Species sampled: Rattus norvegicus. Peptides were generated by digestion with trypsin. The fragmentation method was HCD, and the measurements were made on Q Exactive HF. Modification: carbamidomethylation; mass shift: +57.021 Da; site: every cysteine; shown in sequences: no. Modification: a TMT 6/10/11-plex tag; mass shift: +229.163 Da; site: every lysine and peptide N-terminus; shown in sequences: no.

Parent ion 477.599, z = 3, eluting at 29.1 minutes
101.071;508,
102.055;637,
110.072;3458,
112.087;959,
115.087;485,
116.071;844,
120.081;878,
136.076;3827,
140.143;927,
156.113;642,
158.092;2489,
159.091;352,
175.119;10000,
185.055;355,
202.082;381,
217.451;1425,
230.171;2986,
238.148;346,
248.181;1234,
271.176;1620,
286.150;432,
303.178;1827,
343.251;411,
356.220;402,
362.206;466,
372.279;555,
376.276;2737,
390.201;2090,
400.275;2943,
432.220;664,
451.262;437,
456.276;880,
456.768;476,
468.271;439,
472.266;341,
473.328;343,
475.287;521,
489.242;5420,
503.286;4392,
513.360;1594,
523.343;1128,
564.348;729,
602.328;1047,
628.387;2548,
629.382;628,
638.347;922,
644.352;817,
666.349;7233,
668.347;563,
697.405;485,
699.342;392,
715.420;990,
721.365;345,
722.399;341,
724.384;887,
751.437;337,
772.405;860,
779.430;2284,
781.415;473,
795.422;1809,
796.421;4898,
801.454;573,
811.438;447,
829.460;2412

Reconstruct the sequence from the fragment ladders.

For the precursor at m/z 477.599 in charge state 3+, the neutral mass is 1429.775 Da.

y series, C-terminal end first, starting from the mass of water plus a proton (19.018):
y1 175.119: +156.101 = R
y2 303.178: +128.059 = Q
y3 432.220: +129.042 = E
y4 489.242: +57.022 = G
y5 602.328: +113.086 = L/I
From the last y ion up to MH+: 828.45 = a gap, not read here

b ladder, read from the N-terminal end, beginning with a proton (1.007):
b2 400.275: +399.268 = a gap (could be A + V, or G + L/I, after taking off the terminal +229.16, in either order)
b3 513.360: +113.085 = L/I
b4 628.387: +115.027 = D
b5 715.420: +87.033 = S
b6 829.460: +114.040 = N

Sequence with mass gaps: [399.268]LDSNLGEQR. Each L may be isoleucine.

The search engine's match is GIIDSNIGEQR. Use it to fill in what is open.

Gap 399.268 -> (+229.16)-GI (399.268)
Peptide mass: 1429.773 Da (calculated).

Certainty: 99%
Fragment assignments: 175.119 y1 | 489.242 y4 | 230.171 whole tag | 400.275 b2 | 628.387 b4 | 158.092 y1-NH3 | 829.460 b6 | 303.178 y2 | 513.360 b3 | 602.328 y5 | 715.420 b5 | 112.087 immonium R-NH3 | 432.220 y3 | 102.055 immonium E | 372.279 a2 | 101.071 immonium Q | 697.405 b5-H2O | 286.150 y2-NH3 | 699.342 y6-NH3